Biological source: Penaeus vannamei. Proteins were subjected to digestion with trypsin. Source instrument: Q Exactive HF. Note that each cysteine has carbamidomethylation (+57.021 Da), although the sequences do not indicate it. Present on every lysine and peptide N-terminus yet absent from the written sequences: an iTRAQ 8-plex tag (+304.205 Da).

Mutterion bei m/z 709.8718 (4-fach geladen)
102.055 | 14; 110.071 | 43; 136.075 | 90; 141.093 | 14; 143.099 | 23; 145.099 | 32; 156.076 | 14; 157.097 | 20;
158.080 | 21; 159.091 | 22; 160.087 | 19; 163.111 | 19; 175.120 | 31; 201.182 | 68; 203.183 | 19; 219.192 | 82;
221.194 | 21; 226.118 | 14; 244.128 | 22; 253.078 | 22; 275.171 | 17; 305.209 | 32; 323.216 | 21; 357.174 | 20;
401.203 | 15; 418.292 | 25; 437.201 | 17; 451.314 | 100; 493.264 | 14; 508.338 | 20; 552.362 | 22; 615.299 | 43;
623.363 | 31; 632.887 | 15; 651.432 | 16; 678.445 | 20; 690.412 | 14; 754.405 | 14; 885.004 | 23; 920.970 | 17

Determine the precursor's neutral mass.
A neutral mass of 2835.458 Da follows from (m/z − 1.00728) × 4.

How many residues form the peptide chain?
The peptide has 17 residues.

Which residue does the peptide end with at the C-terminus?
Residue: lysine (K).

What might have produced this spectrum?
LEGDLKDM(ox)EGQLEMN(deam)GK (highly likely, 95%)

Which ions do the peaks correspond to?
102.055 → immonium E
305.209 → intact tag
418.292 → b1
451.314 → y1
508.338 → y2
623.363 → y3
632.887 → b6(2+)
690.412 → b7(2+)
754.405 → y4
920.970 → b11(2+)

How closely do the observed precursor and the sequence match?
Error -6.4 ppm vs. calculated m/z 709.8763.

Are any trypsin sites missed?
1, C-terminal to K6.

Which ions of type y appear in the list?
y1, y2, y3 and y4.

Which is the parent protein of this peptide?
Putative myosin heavy chain, non-muscle-like (C7M84_023302, A0A3R7MQU7), residues 1151 to 1167.